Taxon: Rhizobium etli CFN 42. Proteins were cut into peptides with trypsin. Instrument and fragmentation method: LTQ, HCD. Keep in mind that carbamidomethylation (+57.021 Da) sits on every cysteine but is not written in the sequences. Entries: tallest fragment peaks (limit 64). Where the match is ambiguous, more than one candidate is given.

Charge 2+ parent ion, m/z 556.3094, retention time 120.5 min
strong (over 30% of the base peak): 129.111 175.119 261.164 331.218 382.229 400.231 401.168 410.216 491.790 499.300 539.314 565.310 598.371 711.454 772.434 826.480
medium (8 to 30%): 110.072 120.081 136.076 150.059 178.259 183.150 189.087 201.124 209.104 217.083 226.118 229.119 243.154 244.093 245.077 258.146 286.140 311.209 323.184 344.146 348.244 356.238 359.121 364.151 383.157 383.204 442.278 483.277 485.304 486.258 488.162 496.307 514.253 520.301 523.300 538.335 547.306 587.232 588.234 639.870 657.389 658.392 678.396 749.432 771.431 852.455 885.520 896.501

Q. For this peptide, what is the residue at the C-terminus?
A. R, arginine.

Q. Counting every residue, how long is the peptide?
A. Length: 10 residues.

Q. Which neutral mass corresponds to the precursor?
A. Using (m/z − 1.00728) × 2, the mass is 1110.604 Da.

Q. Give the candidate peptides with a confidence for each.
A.
  DGLDLVVPQR	near certain, 99%

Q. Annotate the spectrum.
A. {"175.119": "y1", "258.146": "a3", "286.140": "b3", "383.157": "b4-H2O", "383.204": "y3-NH3", "400.231": "y3", "401.168": "b4", "486.258": "a5", "499.300": "y4", "514.253": "b5", "547.306": "prec-H2O++", "598.371": "y5", "711.454": "y6", "826.480": "y7"}
Probable co-eluting peptide: SEFALGLYGR, 2+, precursor 556.79. Ions: b2 217.083, b3 364.151, y5 565.310, y6 678.396, y7 749.432, y8 896.501